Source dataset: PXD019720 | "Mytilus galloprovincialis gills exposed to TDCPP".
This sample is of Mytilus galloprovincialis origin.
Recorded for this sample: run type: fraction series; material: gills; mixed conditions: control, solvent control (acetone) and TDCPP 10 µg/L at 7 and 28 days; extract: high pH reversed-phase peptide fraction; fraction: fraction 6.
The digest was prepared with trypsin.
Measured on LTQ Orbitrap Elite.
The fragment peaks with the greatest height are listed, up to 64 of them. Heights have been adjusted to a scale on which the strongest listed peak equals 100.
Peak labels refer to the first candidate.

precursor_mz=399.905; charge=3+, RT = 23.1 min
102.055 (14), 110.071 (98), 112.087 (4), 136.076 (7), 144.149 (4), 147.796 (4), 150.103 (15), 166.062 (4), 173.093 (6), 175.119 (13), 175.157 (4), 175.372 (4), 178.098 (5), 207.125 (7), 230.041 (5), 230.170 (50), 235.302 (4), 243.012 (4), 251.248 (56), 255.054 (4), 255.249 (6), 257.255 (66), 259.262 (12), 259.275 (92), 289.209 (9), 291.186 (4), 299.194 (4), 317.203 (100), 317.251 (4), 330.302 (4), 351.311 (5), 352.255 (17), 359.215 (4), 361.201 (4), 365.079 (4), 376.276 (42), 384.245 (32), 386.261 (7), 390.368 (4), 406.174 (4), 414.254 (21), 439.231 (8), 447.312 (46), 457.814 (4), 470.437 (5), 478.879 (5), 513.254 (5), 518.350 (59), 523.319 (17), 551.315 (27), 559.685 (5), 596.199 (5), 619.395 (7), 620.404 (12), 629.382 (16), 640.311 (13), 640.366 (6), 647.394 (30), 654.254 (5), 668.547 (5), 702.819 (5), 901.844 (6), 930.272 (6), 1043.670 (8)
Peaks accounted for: [(376.276, "y1+ +K[+229.1629]"), (447.312, "y2+ +A"), (518.350, "y3+ +A"), (647.394, "y4+ +E"), (317.203, "b1+ +[+229.1629]-S"), (414.254, "b2+ +P"), (551.315, "b3+ +H"), (629.382, "y4-H2O+"), (289.209, "a1+"), (386.261, "a2+"), (523.319, "a3+"), (102.055, "imm E"), (110.071, "imm H"), (230.170, "intact tag")]
Assignment: [+229.1629]-SPHEAAK[+229.1629] [99%]
Modified residues: a TMT 6/10/11-plex tag on the N-terminus and a TMT 6/10/11-plex tag on K7
Molecular formula: C47[13C]8H90N12[15N]2O15
Protein: SLIT-ROBO Rho GTPase activating protein (MGAL_10B058231, A0A8B6C944)
Protein positions: 408-414
Species: Mytilus galloprovincialis